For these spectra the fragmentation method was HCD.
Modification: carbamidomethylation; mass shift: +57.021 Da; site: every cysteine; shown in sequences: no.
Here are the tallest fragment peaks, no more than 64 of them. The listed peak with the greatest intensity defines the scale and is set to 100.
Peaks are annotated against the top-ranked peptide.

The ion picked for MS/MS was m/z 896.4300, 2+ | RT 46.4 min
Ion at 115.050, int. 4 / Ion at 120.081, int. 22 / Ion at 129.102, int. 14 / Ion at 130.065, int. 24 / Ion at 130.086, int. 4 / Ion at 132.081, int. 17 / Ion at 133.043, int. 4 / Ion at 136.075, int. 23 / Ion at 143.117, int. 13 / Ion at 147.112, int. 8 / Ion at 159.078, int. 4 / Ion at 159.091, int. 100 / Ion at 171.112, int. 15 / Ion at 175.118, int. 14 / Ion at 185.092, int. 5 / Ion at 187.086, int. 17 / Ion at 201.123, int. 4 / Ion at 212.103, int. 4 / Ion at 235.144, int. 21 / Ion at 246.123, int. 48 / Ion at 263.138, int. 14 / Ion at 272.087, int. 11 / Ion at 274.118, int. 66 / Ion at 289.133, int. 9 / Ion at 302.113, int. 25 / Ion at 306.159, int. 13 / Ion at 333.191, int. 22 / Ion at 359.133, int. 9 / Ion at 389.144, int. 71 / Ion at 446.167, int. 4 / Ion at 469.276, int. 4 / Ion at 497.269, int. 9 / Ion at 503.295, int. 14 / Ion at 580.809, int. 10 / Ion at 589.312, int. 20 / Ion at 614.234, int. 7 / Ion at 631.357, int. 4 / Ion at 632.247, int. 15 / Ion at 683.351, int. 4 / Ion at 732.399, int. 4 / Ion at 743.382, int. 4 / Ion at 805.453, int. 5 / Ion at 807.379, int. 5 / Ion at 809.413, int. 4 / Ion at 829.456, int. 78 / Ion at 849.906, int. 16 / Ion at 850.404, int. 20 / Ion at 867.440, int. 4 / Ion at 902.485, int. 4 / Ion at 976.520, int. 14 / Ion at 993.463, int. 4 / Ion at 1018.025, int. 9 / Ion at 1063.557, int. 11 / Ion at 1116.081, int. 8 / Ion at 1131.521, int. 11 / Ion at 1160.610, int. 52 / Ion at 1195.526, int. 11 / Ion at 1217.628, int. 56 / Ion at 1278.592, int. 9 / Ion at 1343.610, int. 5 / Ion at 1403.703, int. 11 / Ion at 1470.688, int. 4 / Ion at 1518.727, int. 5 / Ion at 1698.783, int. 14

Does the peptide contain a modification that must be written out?
No.

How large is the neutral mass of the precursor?
1790.845 Da [(m/z − 1.00728) × 2].

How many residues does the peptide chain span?
Residues: 15.

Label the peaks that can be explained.
- immonium F, 120.081
- y1-H2O, 129.102
- y1-NH3, 130.086
- int(GI-CO), 143.117
- y1, 147.112
- immonium W, 159.091
- int(GI), 171.112
- int(PS), 185.092
- a2, 246.123
- b2, 274.118
- int(WD), 302.113
- y2, 333.191
- int(DWG), 359.133
- b3, 389.144
- int(PTQGI), 497.269
- y4, 503.295
- y10^2, 580.809
- b5-H2O, 614.234
- y5, 631.357
- b5, 632.247
- int(PTQGIW), 683.351
- y6, 732.399
- y7, 829.456
- y8, 976.520
- y9, 1063.557
- y10, 1160.610
- y11, 1217.628
- y12, 1403.703
- y13, 1518.727

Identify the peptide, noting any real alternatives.
SWDWGPSFPTQGIWK
Estimated probability: 99%
Competing matches: none close

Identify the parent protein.
Beta-mannosidase (MANBA, O00462), residues 189 to 203.

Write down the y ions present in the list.
y1, y2, y4, y5, y6, y7, y8, y9, y10, y11, y12 and y13.

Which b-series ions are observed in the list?
b2, b3 and b5.

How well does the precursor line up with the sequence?
The deviation from the calculated m/z of 896.4281 is +2.1 ppm.